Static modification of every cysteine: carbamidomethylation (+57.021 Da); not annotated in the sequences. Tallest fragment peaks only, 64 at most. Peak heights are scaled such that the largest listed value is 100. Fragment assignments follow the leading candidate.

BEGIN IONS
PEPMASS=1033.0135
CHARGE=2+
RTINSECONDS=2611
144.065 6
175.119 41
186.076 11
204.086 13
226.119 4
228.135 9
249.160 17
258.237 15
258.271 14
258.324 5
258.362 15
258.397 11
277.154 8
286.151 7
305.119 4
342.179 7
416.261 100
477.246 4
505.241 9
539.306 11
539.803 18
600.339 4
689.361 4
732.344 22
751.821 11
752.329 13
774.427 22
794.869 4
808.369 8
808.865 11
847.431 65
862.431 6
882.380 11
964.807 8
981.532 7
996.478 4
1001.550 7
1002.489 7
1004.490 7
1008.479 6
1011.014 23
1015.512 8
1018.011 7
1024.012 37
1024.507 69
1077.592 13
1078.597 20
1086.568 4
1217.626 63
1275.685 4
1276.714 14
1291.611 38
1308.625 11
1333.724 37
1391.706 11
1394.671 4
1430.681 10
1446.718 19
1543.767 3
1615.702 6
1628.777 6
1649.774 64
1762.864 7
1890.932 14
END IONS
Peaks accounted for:
mz,ion
175.12,y1
228.14,b2
249.16,int. YI-28
277.15,int. YI
286.15,y2-17
342.18,b3
416.26,y3
477.25,a4
505.24,b4
689.36,y6
774.43,b6
862.43,y14^2
1008.48,y9
1024.01,precursor-18^2
1024.51,precursor-17^2
1291.61,y11
1430.68,y12-17
1543.77,y13-17
1649.77,b14
1762.86,b15
1890.93,b16
Best candidate: LNNYIRPWSTMGTDIQR (99%)
PTMs: none
Elemental formula: C90H141N27O27S
Mass error: -4.2 ppm
Cleavages seen: 9 of 16
Protein's organism: Psylliodes chrysocephalus
Measured neutral mass: 2064.012 Da
Order not fixed by the main ion series: L1-N2, I5-R6, P7-W8, S9-M11, G12-D14

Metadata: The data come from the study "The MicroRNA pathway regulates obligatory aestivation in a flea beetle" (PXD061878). The specimen is from Psylliodes chrysocephalus. Peptides were generated by digestion with trypsin. The measurements used Q Exactive as the mass spectrometer and HCD for fragmentation.